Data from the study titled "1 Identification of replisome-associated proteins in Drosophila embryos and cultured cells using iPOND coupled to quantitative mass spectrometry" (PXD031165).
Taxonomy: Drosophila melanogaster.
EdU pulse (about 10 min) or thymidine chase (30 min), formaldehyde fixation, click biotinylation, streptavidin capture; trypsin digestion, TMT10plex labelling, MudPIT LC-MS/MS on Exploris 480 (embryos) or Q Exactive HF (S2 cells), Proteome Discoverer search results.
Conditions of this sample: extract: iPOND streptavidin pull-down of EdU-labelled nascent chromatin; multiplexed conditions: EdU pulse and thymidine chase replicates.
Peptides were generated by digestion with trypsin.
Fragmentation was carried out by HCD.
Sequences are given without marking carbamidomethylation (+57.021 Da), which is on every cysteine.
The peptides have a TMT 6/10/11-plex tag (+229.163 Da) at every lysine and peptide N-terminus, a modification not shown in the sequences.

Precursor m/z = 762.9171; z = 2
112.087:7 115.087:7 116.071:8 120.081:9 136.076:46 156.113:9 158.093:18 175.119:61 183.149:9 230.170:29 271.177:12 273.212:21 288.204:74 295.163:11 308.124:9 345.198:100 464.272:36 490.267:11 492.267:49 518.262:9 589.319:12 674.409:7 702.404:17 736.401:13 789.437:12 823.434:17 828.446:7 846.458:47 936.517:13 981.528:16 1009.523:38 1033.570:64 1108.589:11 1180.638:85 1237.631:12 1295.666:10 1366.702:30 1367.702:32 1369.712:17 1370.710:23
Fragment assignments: 175.119: y1; 288.204: y2; 736.401: y6; 823.434: y7; 936.517: y8; 1033.570: y9; 1180.638: y10; 345.198: b1; 492.267: b2; 589.319: b3; 702.404: b4; 789.437: b5; 846.458: b6; 1009.523: b7; 1108.589: b8; 1237.631: b9; 158.093: y1-NH3; 271.177: y2-NH3; 828.446: b6-H2O; 464.272: a2; 674.409: a4; 981.528: a7; 308.124: internal SGY; 518.262: internal PLSGY; 112.087: imm. R-NH3; 120.081: imm. F; 136.076: imm. Y; 230.170: tag ion
Call: DFPLSGYVELR 0.99
Mods: only the fixed ones | Theoretical neutral mass: 1523.8187 Da | Precursor mass error: +0.6 ppm | Matched intensity: 82% | Bond coverage: 10 of 10 | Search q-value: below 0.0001 | Protein match: NADH dehydrogenase [ubiquinone] iron-sulfur protein 3, mitochondrial (ND-30, Q9VZU4) | Protein positions: 203-213 | Protein's organism: Drosophila melanogaster